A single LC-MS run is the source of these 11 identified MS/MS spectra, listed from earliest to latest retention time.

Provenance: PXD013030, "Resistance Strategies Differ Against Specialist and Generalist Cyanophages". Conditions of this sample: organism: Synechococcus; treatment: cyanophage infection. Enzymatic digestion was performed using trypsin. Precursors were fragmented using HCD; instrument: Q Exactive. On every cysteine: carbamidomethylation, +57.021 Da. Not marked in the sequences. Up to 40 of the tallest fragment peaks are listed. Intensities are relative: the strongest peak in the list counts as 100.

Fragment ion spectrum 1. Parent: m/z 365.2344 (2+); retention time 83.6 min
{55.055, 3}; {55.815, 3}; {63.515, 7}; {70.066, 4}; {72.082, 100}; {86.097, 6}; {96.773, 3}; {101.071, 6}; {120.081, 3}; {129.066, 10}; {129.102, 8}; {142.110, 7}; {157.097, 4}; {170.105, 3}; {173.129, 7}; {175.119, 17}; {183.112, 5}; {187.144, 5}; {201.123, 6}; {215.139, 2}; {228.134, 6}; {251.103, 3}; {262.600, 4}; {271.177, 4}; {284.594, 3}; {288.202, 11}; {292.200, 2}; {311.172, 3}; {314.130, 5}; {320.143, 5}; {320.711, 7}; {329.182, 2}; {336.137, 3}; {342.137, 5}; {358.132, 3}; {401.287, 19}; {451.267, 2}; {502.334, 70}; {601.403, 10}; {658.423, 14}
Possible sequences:
- AGVTILR: firm
Theoretical neutral mass: 728.4545 Da | Bonds covered: 6 of 6
Explained peaks: y1 at 175.119 | y2 at 288.202 | y3 at 401.287 | y4 at 502.334 | y5 at 601.403 | y6 at 658.423 | b2 at 129.066 | b3 at 228.134 | b4 at 329.182 | y2-NH3 at 271.177 | y5-H2O^2 at 292.200 | y6-H2O^2 at 320.711 | b4-H2O at 311.172 | a2 at 101.071 | GV-CO internal at 129.102 | GV internal at 157.097 | VT-CO internal at 173.129 | VT-H2O internal at 183.112 | TI-CO internal at 187.144 | VT internal at 201.123 | TI internal at 215.139 | V immonium at 72.082 | L/I immonium at 86.097

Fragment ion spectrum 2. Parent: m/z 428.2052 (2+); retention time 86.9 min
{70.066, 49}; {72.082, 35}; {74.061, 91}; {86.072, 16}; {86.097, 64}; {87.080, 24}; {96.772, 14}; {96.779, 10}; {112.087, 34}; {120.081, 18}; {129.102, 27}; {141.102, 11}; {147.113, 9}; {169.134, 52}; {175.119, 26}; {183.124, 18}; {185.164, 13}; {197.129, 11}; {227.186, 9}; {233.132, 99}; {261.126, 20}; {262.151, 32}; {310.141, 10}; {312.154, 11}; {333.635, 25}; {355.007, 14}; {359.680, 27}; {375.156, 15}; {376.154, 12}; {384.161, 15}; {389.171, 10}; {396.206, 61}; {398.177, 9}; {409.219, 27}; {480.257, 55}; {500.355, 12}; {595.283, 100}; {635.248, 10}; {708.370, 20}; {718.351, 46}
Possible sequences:
- M[Oxidation]LDAFSR: firm
Theoretical neutral mass: 854.3956 Da | Bonds covered: 6 of 6
Explained peaks: y1 at 175.119 | y2 at 262.151 | y3 at 409.219 | y4 at 480.257 | y5 at 595.283 | y6 at 708.370 | b2 at 261.126 | b3 at 376.154 | b2-CH4SO at 197.129 | b3-CH4SO at 312.154 | a2 at 233.132 | precursor-CH4SO^2 at 396.206 | L/I immonium at 86.097 | R-NH3 immonium at 112.087 | F immonium at 120.081

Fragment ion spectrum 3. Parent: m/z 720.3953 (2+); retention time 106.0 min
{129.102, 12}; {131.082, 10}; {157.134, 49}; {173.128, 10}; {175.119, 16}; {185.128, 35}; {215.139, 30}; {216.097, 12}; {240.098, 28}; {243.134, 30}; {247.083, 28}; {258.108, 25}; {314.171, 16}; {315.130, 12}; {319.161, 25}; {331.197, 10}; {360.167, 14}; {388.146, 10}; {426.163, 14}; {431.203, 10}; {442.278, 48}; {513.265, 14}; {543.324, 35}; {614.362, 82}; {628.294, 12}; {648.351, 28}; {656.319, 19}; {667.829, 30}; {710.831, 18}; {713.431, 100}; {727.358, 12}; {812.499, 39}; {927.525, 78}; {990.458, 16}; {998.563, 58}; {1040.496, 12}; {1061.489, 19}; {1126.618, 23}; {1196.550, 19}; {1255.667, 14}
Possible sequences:
- AIEQADVVATPVAR: firm
Theoretical neutral mass: 1438.7780 Da | Bonds covered: 10 of 13
Explained peaks: y1 at 175.119 | y4 at 442.278 | y5 at 543.324 | y6 at 614.362 | y7 at 713.431 | y8 at 812.499 | y9 at 927.525 | y10 at 998.563 | y11 at 1126.618 | y12 at 1255.667 | b2 at 185.128 | b3 at 314.171 | b5 at 513.265 | b6 at 628.294 | b7 at 727.358 | a2 at 157.134 | IE-CO internal at 215.139 | EQ-H2O internal at 240.098 | IE internal at 243.134 | EQ internal at 258.108 | QAD internal at 315.130

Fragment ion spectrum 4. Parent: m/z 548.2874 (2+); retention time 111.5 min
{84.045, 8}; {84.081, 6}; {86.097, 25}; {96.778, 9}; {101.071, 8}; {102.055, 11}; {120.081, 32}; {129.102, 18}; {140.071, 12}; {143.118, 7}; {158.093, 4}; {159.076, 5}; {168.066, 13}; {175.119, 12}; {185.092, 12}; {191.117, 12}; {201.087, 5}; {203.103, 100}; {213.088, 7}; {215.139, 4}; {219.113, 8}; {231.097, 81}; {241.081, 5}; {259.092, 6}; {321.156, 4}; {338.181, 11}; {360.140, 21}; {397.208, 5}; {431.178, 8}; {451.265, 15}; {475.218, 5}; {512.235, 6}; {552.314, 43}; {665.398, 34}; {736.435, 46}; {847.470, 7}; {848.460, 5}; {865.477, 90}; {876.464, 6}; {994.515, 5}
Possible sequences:
- TEEALTLYR: firm
Theoretical neutral mass: 1094.5608 Da | Bonds covered: 8 of 8
Explained peaks: y1 at 175.119 | y2 at 338.181 | y3 at 451.265 | y4 at 552.314 | y5 at 665.398 | y6 at 736.435 | y7 at 865.477 | y8 at 994.515 | b2 at 231.097 | b3 at 360.140 | b4 at 431.178 | y1-NH3 at 158.093 | y2-NH3 at 321.156 | y7-H2O at 847.470 | b2-H2O at 213.088 | a2 at 203.103 | EA internal at 201.087 | LT internal at 215.139 | EE-H2O internal at 241.081 | EE internal at 259.092 | E-H2O immonium at 84.045 | L/I immonium at 86.097 | E immonium at 102.055

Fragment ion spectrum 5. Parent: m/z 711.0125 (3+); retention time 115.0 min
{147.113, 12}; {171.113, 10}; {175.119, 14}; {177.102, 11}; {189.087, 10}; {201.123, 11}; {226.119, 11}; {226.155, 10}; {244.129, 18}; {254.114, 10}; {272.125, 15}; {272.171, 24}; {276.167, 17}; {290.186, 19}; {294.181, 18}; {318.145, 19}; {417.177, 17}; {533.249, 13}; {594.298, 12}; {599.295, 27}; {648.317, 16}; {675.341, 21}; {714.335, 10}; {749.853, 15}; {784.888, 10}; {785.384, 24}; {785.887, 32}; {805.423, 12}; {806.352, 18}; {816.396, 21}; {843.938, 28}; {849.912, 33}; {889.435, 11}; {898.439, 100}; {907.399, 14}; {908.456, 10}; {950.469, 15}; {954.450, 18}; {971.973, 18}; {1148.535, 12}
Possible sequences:
- STFPSLAETDKPELSHDEK: good
Theoretical neutral mass: 2130.0117 Da | Bonds covered: 8 of 18
Explained peaks: y1 at 147.113 | y8 at 954.450 | y10^2 at 599.295 | y12^2 at 714.335 | y13^2 at 749.853 | y15^2 at 849.912 | y16^2 at 898.439 | y17^2 at 971.973 | y17^3 at 648.317 | b2 at 189.087 | y16-H2O^2 at 889.435 | b3-H2O at 318.145

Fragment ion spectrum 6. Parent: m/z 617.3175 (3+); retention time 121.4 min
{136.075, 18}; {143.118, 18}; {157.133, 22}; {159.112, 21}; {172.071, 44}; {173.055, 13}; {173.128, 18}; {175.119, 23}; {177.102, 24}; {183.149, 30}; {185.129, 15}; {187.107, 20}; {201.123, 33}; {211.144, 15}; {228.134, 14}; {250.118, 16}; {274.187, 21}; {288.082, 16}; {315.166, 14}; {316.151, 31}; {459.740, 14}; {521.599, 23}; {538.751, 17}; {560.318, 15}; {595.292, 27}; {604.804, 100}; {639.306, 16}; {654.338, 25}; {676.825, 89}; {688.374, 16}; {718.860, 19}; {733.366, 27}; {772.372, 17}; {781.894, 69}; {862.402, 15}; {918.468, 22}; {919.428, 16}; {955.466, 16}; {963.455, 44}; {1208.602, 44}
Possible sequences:
- GGISVEVPAGLEHNQSQK: good
Theoretical neutral mass: 1848.9330 Da | Bonds covered: 5 of 17
Explained peaks: y11 at 1208.602 | y11^2 at 604.804 | y12^2 at 654.338 | y13^2 at 718.860 | b3 at 228.134 | b4 at 315.166 | SVE internal at 316.151

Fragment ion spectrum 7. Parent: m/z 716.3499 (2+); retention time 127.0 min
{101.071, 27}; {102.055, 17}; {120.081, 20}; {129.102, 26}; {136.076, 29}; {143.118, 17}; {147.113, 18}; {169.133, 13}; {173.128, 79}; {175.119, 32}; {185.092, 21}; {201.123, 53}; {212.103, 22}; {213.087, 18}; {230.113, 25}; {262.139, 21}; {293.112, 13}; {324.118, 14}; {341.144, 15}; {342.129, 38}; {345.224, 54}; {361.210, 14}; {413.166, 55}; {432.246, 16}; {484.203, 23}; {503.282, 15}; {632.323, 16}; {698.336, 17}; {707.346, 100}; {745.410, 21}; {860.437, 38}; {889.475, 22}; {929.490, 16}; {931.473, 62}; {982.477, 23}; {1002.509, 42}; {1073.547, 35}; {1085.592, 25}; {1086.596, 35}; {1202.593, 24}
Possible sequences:
- QTEAAADLEAAVDK: firm
Theoretical neutral mass: 1430.6889 Da | Bonds covered: 12 of 13
Explained peaks: y1 at 147.113 | y2 at 262.139 | y3 at 361.210 | y4 at 432.246 | y5 at 503.282 | y6 at 632.323 | y7 at 745.410 | y8 at 860.437 | y9 at 931.473 | y10 at 1002.509 | y11 at 1073.547 | y12 at 1202.593 | b2 at 230.113 | y1-H2O at 129.102 | b2-H2O at 212.103 | b2-NH3 at 213.087 | b3-H2O at 341.144 | b3-NH3 at 342.129 | b4-NH3 at 413.166 | b5-NH3 at 484.203 | a1 at 101.071 | precursor-H2O^2 at 707.346 | E immonium at 102.055

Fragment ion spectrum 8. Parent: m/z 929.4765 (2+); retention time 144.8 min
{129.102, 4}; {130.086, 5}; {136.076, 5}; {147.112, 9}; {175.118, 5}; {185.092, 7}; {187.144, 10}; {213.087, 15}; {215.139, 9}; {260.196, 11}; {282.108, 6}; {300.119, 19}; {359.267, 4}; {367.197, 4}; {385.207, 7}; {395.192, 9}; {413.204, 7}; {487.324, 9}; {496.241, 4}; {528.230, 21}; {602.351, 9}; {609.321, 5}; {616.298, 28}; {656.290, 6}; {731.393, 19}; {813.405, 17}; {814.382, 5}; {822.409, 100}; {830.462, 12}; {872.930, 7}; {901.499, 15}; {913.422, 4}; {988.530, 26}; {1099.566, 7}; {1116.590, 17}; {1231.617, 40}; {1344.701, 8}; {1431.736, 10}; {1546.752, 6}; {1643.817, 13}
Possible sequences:
- LTPDSIDQSAVEDQVIK: firm
Theoretical neutral mass: 1856.9367 Da | Bonds covered: 16 of 16
Explained peaks: y1 at 147.112 | y2 at 260.196 | y3 at 359.267 | y4 at 487.324 | y5 at 602.351 | y6 at 731.393 | y7 at 830.462 | y8 at 901.499 | y9 at 988.530 | y10 at 1116.590 | y11 at 1231.617 | y12 at 1344.701 | y13 at 1431.736 | y14 at 1546.752 | y15 at 1643.817 | y15^2 at 822.409 | y16^2 at 872.930 | b2 at 215.139 | y1-H2O at 129.102 | y1-NH3 at 130.086 | y10-NH3 at 1099.566 | y15-H2O^2 at 813.405 | b5-H2O at 496.241 | b6-H2O at 609.321 | a2 at 187.144 | PD-CO internal at 185.092 | PD internal at 213.087 | PDS-H2O internal at 282.108 | PDS internal at 300.119 | PDSI internal at 413.204 | PDSID internal at 528.230 | PDSIDQ internal at 656.290

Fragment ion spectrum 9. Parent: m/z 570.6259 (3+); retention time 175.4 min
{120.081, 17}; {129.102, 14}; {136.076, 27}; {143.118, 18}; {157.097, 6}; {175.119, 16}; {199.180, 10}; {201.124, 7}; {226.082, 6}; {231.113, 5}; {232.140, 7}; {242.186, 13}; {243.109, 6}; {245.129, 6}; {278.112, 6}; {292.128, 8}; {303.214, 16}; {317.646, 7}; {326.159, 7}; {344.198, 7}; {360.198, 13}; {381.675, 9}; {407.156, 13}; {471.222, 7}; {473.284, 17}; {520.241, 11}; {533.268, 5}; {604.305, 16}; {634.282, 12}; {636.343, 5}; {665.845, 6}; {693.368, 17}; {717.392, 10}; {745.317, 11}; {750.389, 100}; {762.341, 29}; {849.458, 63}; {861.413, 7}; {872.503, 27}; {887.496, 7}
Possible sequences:
- YQDLNQVVGGYLQGR: firm
Theoretical neutral mass: 1708.8533 Da | Bonds covered: 13 of 14
Explained peaks: y1 at 175.119 | y2 at 232.140 | y3 at 360.198 | y4 at 473.284 | y5 at 636.343 | y6 at 693.368 | y7 at 750.389 | y8 at 849.458 | b2 at 292.128 | b3 at 407.156 | b4 at 520.241 | b5 at 634.282 | b6 at 762.341 | b7 at 861.413 | b6-NH3 at 745.317 | VG-CO internal at 129.102 | VG internal at 157.097 | NQ internal at 243.109 | GGY internal at 278.112 | QDLN internal at 471.222 | Y immonium at 136.076

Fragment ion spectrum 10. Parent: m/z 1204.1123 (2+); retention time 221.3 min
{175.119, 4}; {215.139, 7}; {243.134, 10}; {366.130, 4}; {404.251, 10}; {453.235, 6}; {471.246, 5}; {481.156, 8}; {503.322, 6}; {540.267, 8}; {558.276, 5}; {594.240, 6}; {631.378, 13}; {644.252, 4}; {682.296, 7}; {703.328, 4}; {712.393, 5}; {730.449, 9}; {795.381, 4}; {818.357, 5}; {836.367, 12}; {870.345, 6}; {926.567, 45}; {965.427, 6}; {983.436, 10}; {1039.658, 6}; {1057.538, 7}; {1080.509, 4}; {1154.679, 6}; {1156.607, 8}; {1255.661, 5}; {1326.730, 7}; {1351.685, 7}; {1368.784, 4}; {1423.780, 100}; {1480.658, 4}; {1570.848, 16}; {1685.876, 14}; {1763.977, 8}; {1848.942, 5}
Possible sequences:
- ELLDSYDFPGDDIPVVQVSGLK selected as M+1: good
Theoretical neutral mass: 2405.2002 Da | Bonds covered: 14 of 21
Explained peaks: y4 at 404.251 | y5 at 503.322 | y6 at 631.378 | y7 at 730.449 | y9 at 926.567 | y10 at 1039.658 | y11 at 1154.679 | y13 at 1326.730 | y14 at 1423.780 | y14^2 at 712.393 | y15 at 1570.848 | y16 at 1685.876 | y17 at 1848.942 | b2 at 243.134 | b4 at 471.246 | b5 at 558.276 | b7 at 836.367 | b8 at 983.436 | b13 at 1480.658 | b4-H2O at 453.235 | b5-H2O at 540.267 | b6-H2O at 703.328 | b7-H2O at 818.357 | b8-H2O at 965.427 | a2 at 215.139 | DSY internal at 366.130 | DSYD internal at 481.156

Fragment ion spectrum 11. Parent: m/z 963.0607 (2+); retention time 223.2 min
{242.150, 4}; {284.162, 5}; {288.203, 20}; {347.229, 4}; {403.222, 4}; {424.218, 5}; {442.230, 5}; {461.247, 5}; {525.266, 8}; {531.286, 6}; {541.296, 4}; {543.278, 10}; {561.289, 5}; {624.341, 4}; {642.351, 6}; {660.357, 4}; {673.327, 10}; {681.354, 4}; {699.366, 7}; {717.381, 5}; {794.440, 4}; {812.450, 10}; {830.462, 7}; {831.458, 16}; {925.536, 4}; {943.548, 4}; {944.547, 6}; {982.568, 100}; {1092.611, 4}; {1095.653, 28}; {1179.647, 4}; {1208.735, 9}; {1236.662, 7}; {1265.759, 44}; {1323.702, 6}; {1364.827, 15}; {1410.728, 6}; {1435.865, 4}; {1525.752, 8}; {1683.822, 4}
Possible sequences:
- TSITSAVGLLPGALIGADIR: good
Theoretical neutral mass: 1924.0993 Da | Bonds covered: 9 of 19
Explained peaks: y2 at 288.203 | y5 at 531.286 | y10 at 982.568 | y11 at 1095.653 | y12 at 1208.735 | y13 at 1265.759 | y14 at 1364.827 | y15 at 1435.865 | b4 at 403.222 | b6 at 561.289 | b7 at 660.357 | b8 at 717.381 | b9 at 830.462 | b10 at 943.548 | b3-H2O at 284.162 | b6-H2O at 543.278 | b7-H2O at 642.351 | b8-H2O at 699.366 | b9-H2O at 812.450 | b10-H2O at 925.536
Probably mixed in: AAVSADSSGSFIGGGELASLK (2+, m/z 962.49): b3 at 242.150 | y3 at 347.229 | y9 at 831.458 | y10 at 944.547